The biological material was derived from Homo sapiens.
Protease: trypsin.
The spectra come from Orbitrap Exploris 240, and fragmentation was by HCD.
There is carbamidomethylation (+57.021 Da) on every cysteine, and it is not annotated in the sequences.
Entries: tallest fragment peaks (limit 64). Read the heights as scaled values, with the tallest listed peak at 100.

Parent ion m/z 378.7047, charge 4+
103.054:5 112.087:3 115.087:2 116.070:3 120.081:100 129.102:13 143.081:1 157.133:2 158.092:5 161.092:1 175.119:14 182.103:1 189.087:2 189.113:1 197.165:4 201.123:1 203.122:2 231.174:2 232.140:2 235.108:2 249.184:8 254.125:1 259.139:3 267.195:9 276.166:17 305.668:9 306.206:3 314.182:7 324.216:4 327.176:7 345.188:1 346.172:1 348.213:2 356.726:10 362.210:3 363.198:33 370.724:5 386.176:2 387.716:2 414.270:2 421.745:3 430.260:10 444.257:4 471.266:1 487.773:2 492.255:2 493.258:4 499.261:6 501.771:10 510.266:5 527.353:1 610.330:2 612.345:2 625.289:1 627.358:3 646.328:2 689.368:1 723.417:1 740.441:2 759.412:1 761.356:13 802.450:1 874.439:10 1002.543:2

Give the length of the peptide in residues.
Peptide length = 12 residues.

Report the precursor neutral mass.
Taking the proton mass 1.00728 off the m/z and then multiplying by 4 gives 1510.790 Da.

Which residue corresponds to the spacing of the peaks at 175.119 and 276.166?
The two peaks differ by 101.047; this matches threonine (T), residue mass 101.048.

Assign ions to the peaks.
175.119,y1 +R
276.166,y2 +T
363.198,y3 +S
182.103,y3^2
510.266,y4 +F
625.289,y5 +D
627.358,b5
314.182,b5^2
740.441,b6 +L
370.724,b6^2
444.257,b7^2 +F
1002.543,b8 +D
501.771,b8^2
158.092,y1-17
259.139,y2-17
345.188,y3-18
346.172,y3-17
492.255,y4-18
610.330,b5-17
305.668,b5-17^2
723.417,b6-17
362.210,b6-17^2
493.258,b8-17^2
161.092,internal ST-28
189.087,internal ST
235.108,internal FS
386.176,internal NRD
499.261,internal INRD
112.087,imm R-17
120.081,imm F

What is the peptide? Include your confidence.
KINRDLFDFSTR [firm, 99%]

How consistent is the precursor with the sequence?
Referenced to the computed m/z of 378.7046, the error is +0.3 ppm.